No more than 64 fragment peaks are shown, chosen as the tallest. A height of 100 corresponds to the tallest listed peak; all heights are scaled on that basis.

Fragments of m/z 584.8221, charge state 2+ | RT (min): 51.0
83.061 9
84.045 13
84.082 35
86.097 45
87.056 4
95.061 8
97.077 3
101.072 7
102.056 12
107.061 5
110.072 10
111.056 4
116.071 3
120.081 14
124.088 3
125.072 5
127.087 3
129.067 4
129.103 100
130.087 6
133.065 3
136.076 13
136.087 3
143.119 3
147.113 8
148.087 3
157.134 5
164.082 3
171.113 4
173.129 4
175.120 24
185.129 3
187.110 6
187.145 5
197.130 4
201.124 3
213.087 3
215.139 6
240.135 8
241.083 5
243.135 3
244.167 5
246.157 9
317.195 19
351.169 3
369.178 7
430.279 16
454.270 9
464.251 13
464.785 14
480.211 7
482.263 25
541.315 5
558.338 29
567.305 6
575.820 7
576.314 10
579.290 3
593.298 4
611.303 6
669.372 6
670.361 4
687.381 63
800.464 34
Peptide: [-17.0265]-QEKLEQLAAR
Chance of being right: 99%
Modifications: cyclisation to pyroglutamate on the N-terminus
Elemental formula: C50H85N15O17
Theoretical neutral mass: 1167.6248 Da
Error: +4.2 ppm
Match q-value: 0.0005
Order taken from the database: Q1-E2
Explained peaks: 84.045: a1, 84.082: immonium K-NH3, 86.097: immonium L/I, 101.072: immonium Q, 102.056: immonium E, 157.134: internal LA-CO, 175.120: y1, 185.129: internal LA, 213.087: a2, 215.139: internal LE-CO, 241.083: b2, 243.135: internal LE, 246.157: y2, 317.195: y3, 351.169: b3-H2O, 369.178: b3, 430.279: y4, 454.270: a4, 464.251: b4-H2O, 464.785: y8++, 482.263: b4, 541.315: y5-NH3, 558.338: y5, 575.820: precursor-H2O++, 576.314: precursor-NH3++, 593.298: b5-H2O, 611.303: b5, 669.372: y6-H2O, 670.361: y6-NH3, 687.381: y6, 800.464: y7

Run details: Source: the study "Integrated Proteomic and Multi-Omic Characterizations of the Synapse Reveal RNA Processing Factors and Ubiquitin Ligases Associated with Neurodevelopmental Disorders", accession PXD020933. Species listed for the study: Homo sapiens and Mus musculus. Protease for the digest: trypsin. Mass spectrometer Q Exactive, fragmentation HCD.